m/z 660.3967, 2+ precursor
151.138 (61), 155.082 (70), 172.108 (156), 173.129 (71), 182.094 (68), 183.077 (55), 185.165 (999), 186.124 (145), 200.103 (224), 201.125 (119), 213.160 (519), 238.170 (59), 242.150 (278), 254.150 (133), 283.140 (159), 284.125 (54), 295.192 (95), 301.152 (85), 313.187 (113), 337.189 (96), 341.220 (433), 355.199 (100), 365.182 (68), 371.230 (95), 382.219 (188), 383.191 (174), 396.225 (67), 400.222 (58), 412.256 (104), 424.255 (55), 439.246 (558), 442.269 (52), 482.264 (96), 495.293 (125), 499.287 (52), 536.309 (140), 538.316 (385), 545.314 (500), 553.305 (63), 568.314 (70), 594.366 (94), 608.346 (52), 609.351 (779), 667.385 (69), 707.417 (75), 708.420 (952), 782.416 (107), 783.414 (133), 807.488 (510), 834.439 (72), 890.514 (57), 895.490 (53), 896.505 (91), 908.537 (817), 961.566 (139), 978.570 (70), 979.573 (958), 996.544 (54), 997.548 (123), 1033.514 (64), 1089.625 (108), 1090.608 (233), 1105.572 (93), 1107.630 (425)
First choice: VLQATVVAVGSGSK(+4.03)
Probability correct: 99%
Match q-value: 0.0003
Source protein: 10 kDa heat shock protein, mitochondrial (HSPE1, P61604)
Position in protein: 41-54
Measured neutral mass: 1318.779 Da
Residues the ladder does not order: V1-L2, G10-S11
Peak labels: a2+ = 185.165 | y11+ = 979.573 | y8+ = 708.420 | y10+ = 908.537 | y7+ = 609.351 | y5+ = 439.246 | b2+ = 213.160 | y9+ = 807.488 | y12-H2O++ = 545.314 | b3+ = 341.220 | y12+ = 1107.630 | y6+ = 538.316 | internal-LQ = 242.150 | y12-NH3+ = 1090.608 | internal-QA = 200.103 | internal-QAT-H2O = 283.140 | internal-QA-CO = 172.108 | y11-H2O+ = 961.566 | b5-H2O+ = 495.293 | internal-TV = 201.125 | internal-LQA = 313.187 | y12-H2O+ = 1089.625 | b4+ = 412.256 | y3+ = 295.192 | internal-ATVV = 371.230 | b6-H2O+ = 594.366 | internal-QAT = 301.152 | internal-TV-CO = 173.129 | y1+ = 151.138 | y2+ = 238.170 | internal-QATV = 400.222

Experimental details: Taxonomy: Homo sapiens. Sample conditions: strain: HAP1; material: cells; dose: 5 µM; time: 4 hours; extract: diGly (ubiquitin remnant) peptide enrichment. Proteolysis: trypsin. Fragmentation was carried out by HCD, with Q Exactive Plus as the instrument.